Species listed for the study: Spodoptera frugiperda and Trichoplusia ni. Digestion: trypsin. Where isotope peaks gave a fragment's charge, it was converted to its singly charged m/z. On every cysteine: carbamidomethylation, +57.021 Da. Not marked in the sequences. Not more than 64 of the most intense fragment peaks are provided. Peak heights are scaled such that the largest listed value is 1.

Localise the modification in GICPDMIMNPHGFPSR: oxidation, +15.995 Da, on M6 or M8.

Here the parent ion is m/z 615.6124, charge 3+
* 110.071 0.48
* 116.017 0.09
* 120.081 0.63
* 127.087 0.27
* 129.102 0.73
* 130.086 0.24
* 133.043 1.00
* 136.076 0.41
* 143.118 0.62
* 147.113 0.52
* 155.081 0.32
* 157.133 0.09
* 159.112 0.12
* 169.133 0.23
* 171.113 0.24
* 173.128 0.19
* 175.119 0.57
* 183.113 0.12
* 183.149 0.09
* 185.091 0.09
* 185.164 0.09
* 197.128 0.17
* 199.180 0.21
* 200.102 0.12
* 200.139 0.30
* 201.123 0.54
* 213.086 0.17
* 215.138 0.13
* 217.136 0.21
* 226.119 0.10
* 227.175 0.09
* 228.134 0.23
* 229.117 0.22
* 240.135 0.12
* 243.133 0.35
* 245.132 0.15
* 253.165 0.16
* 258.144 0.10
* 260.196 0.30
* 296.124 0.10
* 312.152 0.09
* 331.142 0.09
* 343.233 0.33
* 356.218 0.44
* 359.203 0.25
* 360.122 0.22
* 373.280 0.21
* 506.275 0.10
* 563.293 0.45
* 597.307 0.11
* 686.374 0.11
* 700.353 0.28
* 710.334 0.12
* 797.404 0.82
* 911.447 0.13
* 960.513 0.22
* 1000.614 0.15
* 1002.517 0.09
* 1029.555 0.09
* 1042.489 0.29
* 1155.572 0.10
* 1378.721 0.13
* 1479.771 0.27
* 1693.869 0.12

Fits M6, not M8: y9+ at 1042.489 and y10+ at 1155.572. The modification is on M6: GICPDM(+15.99)IMNPHGFPSR.

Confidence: very high, 98%
Marked peaks:
110.071: immonium H
120.081: immonium F
133.043: immonium C(cam)
143.118: a2+
171.113: b2+
175.119: y1+
331.142: b3+
359.203: y3+
360.122: internal PDM(+15.99)
506.275: y4+
563.293: y5+
700.353: y6+
797.404: y7+
911.447: y8+
1042.489: y9+
1155.572: y10+